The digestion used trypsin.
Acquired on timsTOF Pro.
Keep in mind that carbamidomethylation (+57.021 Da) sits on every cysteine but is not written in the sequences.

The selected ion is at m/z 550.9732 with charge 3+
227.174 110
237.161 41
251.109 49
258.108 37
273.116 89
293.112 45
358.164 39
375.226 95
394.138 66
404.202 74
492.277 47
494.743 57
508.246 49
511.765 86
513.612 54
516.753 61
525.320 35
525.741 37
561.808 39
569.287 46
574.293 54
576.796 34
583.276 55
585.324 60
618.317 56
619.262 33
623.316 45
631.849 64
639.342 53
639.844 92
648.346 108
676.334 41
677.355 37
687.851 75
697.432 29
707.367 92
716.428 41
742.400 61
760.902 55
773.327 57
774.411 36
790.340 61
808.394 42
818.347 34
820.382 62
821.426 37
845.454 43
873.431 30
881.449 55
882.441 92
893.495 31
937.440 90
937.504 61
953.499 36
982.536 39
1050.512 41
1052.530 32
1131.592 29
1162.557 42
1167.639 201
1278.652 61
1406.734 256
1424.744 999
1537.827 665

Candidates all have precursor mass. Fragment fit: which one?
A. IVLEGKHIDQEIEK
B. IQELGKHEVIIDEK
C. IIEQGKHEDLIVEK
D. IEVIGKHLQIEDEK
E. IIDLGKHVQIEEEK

C, IIEQGKHEDLIVEK. Matched b and y ion counts: 2 for A, 5 for B, 10 for C, 1 for D and 3 for E.

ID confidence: 99%
Labelled peaks:
m/z 375.226: y3
m/z 716.428: y6
m/z 845.454: y7
m/z 982.536: y8
m/z 1167.639: y10
m/z 648.346: y11 2+
m/z 1424.744: y12
m/z 1537.827: y13
m/z 227.174: b2
m/z 1050.512: b9
m/z 1278.652: y11-NH3
m/z 639.342: y11-H2O 2+
m/z 639.844: y11-NH3 2+
m/z 1406.734: y12-H2O
m/z 760.902: y13-NH3 2+
m/z 516.753: b9-H2O 2+
m/z 258.108: int. EQ
m/z 358.164: int. EDL